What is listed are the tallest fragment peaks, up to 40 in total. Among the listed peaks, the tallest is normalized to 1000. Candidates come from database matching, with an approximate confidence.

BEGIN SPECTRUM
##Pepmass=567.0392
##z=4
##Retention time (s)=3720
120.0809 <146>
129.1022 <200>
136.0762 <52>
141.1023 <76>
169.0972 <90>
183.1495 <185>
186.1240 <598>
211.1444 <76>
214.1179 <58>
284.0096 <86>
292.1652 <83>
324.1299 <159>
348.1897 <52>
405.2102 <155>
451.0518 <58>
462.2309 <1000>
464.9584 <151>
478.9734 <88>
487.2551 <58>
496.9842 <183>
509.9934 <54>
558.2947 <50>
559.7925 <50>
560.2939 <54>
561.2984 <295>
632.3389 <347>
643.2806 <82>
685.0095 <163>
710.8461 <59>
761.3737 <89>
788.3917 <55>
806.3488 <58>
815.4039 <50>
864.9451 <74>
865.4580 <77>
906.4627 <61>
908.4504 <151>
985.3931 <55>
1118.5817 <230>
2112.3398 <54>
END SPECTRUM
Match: NVADHYGVYKPLFEAVGGSGGK 90%
Modified residues: none; Theoretical neutral mass: 2264.1226 Da; Precursor mass error: +2.3 ppm; Share of listed intensity explained: 73%; Bond coverage: 10 of 21; From protein: V-type proton ATPase subunit d 2 (ATP6V0D2, Q8N8Y2); Residues: 266-287; Taxon: Homo sapiens; Neutral mass: 2264.128 Da
Assigned peaks:
462.23 y6+
186.12 a2+
632.34 y8+
561.30 y7+
1118.58 y12+
129.10 y1-H2O+
183.15 int PL-CO
324.13 int ADH
405.21 y5+
908.45 y10+
120.08 imm F
761.37 y9+
292.17 int YK
211.14 int PL
864.95 y17++
214.12 b2+
487.26 int PLFE
560.29 y12++ isotope
136.08 imm Y
348.19 y4+
559.79 y12++
558.29 int PLFEA

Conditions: Source species: Homo sapiens. The enzyme used for digestion was trypsin. The data were collected using HCD fragmentation.